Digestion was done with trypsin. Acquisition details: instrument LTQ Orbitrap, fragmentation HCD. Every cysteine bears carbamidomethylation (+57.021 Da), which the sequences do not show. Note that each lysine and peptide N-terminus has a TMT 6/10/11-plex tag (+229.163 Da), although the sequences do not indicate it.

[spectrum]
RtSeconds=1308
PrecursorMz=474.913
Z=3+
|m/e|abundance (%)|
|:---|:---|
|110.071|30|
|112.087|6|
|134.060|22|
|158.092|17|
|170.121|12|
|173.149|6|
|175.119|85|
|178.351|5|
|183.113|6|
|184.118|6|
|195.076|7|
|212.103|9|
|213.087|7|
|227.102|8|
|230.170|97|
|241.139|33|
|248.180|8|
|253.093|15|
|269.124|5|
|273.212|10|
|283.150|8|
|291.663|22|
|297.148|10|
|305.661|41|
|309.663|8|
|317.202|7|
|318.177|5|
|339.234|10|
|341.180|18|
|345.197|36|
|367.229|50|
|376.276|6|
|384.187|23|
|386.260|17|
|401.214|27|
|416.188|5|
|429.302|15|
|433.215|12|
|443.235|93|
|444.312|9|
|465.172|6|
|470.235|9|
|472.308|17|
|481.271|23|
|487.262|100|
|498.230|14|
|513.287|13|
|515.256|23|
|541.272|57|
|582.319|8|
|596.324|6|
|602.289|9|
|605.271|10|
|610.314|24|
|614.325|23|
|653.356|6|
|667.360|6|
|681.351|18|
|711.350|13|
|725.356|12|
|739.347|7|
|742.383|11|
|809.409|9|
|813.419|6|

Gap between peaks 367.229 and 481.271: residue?
The residue mass of asparagine (N) is 114.043, which matches the gap of 114.042.

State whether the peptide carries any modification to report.
No, none to report.

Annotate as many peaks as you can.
{"110.071": "H immonium", "112.087": "R-NH3 immonium", "158.092": "y1-NH3", "175.119": "y1", "184.118": "b1(2+)", "212.103": "int(NP)", "227.102": "int(PE)", "230.170": "tag ion", "241.139": "b2(2+)", "297.148": "b3-NH3(2+)", "305.661": "b3(2+)", "339.234": "a1", "341.180": "b4(2+)", "367.229": "b1", "384.187": "y3-NH3", "401.214": "y3", "481.271": "b2", "498.230": "y4-NH3", "515.256": "y4", "582.319": "a3", "610.314": "b3", "614.325": "y5", "653.356": "a4", "681.351": "b4", "725.356": "y6-NH3", "742.383": "y6", "809.409": "b5", "813.419": "y7"}

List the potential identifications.
HNEAQVNPER, 99%

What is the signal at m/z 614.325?
The signal at m/z 614.325 corresponds to y5, namely the last 5 residues (VNPER), charge 1+.

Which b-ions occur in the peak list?
b1, b2, b3, b4 and b5.